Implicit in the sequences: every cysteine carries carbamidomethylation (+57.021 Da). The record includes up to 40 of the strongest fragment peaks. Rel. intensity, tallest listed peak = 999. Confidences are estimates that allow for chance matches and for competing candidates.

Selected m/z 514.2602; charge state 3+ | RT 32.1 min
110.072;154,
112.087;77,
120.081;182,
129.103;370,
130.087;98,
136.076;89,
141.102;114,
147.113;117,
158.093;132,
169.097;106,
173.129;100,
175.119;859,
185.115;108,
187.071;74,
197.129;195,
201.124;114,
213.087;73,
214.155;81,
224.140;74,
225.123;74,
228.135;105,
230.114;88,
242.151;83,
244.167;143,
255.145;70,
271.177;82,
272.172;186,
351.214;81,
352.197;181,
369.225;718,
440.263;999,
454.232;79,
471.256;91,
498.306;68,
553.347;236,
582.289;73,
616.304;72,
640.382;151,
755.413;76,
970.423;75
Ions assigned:
112.087  imm(R-NH3)
141.102  int. AP-CO
158.093  y1-NH3
169.097  int. AP
173.129  int. SL-CO
175.119  y1
185.115  y3 2+
187.071  int. AD
201.124  int. SL
214.155  a2
224.140  b2-H2O
225.123  b2-NH3
230.114  int. TQ
242.151  b2
255.145  y2-NH3
272.172  y2
351.214  y3-H2O
352.197  y3-NH3
369.225  y3
440.263  y4
454.232  b4-H2O
553.347  y5
582.289  b5-H2O
640.382  y6
755.413  y7
Peptide: QLETQADDSLAPPR [99%]
PTMs: none | Elemental formula: C64H105N19O25 | Precursor neutral mass: 1539.759 Da

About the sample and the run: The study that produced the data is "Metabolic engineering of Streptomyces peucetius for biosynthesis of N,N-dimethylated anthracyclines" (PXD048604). Sample origin: Streptomyces peucetius subsp. caesius. Protein digestion was performed with trypsin. Instrument: Q Exactive HF; fragmentation: HCD.